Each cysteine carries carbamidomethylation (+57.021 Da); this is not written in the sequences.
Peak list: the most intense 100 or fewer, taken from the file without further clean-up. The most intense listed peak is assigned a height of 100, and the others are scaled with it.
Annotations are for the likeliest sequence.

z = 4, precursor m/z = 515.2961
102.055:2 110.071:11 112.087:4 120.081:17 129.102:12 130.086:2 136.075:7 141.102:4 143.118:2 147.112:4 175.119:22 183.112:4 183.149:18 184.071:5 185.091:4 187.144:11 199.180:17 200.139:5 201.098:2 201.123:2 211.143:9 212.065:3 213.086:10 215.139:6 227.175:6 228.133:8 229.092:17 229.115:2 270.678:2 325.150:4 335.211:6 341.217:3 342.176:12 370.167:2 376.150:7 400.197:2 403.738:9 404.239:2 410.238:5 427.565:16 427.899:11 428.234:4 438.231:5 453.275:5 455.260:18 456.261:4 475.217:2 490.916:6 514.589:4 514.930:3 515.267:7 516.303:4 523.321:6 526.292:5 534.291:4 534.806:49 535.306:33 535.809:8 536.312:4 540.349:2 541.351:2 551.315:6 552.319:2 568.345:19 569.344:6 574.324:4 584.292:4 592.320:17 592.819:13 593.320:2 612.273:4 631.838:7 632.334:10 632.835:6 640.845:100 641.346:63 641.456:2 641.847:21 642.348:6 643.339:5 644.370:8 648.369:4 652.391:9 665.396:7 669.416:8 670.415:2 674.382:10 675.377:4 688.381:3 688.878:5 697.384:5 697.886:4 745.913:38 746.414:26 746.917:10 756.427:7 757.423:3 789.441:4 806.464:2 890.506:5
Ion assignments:
| m/z | ion |
|---|---|
| 175.119 | y1 +R |
| 669.416 | y5 |
| 335.211 | y5^2 |
| 403.738 | y6^2 +H |
| 453.275 | y7^2 +V |
| 534.806 | y8^2 +Y |
| 592.320 | y9^2 +D |
| 640.845 | y10^2 +P |
| 427.565 | y10^3 |
| 697.384 | y11^2 +L |
| 745.913 | y12^2 +P |
| 227.175 | b2 +LL |
| 341.217 | b3 +N |
| 455.260 | b4 +N |
| 568.345 | b5 +L |
| 665.396 | b6 +P |
| 652.391 | y5-17 |
| 789.441 | y6-17 |
| 526.292 | y8-17^2 |
| 631.838 | y10-18^2 |
| 632.334 | y10-17^2 |
| 688.381 | y11-18^2 |
| 688.878 | y11-17^2 |
| 438.231 | b4-17 |
| 551.315 | b5-17 |
| 648.369 | b6-17 |
| 199.180 | a2 |
| 540.349 | a5 |
| 183.149 | internal LP-28 |
| 185.091 | internal PD-28 |
| 200.139 | internal LN-28 |
| 201.098 | internal NN-28 |
| 211.143 | internal LP |
| 213.086 | internal PD |
| 228.133 | internal LN |
| 229.092 | internal NN |
| 342.176 | internal LNN |
| 376.150 | internal PDY |
| 400.197 | internal YVH |
| 475.217 | internal PDYV |
| 612.273 | internal PDYVH |
| 110.071 | immonium H |
| 112.087 | immonium R-17 |
| 136.075 | immonium Y |
| 404.239 | y6^2 isotope |
| 427.899 | y10^3 isotope |
| 428.234 | y10^3 2nd isotope |
| 456.261 | b4 isotope |
| 535.306 | y8^2 isotope |
| 535.809 | y8^2 2nd isotope |
| 536.312 | y8^2 3rd isotope |
| 552.319 | b5-17 isotope |
| 569.344 | b5 isotope |
| 592.819 | y9^2 isotope |
| 593.320 | y9^2 2nd isotope |
| 632.835 | y10-17^2 isotope |
| 641.346 | y10^2 isotope |
| 641.847 | y10^2 2nd isotope |
| 642.348 | y10^2 3rd isotope |
| 670.415 | y5 isotope |
| 697.886 | y11^2 isotope |
| 746.414 | y12^2 isotope |
| 746.917 | y12^2 2nd isotope |
Sequences that fit:
1. LLNNLPLPDYVHPQLRR (prob. 99%)
Modifications: none; Elemental formula: C94H152N28O24; Monoisotopic mass: 2057.1534 Da; Mass error: +0.9 ppm; Share of listed intensity explained: 81%; Protein match: Armadillo repeat-containing protein 12 (ARMC12, Q5T9G4); Position in protein: 173-189; Stretches of unproven order: P13-R16

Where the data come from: Species of origin: Homo sapiens. Sample details: material: ejaculated spermatozoa. The digesting enzyme was trypsin. The peptide ions were fragmented by HCD.